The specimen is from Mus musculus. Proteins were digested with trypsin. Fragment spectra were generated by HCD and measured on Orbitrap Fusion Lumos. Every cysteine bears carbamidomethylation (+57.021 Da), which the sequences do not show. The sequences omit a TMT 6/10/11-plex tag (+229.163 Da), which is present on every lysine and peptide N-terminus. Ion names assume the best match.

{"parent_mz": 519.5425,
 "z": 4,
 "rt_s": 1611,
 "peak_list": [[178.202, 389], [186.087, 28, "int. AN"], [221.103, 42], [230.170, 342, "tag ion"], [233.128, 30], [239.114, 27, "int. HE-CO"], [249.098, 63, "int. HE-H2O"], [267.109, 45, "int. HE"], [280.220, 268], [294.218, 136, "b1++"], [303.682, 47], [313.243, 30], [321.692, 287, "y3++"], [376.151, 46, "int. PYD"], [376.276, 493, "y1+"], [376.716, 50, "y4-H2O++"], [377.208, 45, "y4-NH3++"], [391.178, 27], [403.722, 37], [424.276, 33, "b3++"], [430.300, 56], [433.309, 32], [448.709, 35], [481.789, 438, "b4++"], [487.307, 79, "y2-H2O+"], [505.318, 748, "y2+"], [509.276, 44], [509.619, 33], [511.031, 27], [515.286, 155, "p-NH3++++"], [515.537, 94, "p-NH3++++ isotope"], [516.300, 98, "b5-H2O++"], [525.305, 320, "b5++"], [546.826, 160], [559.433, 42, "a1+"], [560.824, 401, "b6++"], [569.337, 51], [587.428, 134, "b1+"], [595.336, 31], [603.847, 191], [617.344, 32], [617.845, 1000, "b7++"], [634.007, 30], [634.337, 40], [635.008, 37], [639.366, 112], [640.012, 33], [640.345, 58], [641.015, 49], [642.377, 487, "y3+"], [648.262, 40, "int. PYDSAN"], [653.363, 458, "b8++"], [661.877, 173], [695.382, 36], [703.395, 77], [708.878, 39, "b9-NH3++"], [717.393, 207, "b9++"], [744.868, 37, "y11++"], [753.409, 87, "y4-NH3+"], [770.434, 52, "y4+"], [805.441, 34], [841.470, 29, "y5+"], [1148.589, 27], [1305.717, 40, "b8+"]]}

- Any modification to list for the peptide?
  No, nothing to report.

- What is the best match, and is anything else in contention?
  KPYDSANAQHEK [almost certain]

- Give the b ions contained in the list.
  b1, b3, b4, b5, b6, b7, b8 and b9.

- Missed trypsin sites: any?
  No missed cleavages.

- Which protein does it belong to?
  ELMO domain-containing protein 2 (Elmod2, Q8BGF6), residues 118 to 129.

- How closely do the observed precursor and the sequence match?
  Calculation gives m/z 519.5427, hence an error of -0.3 ppm.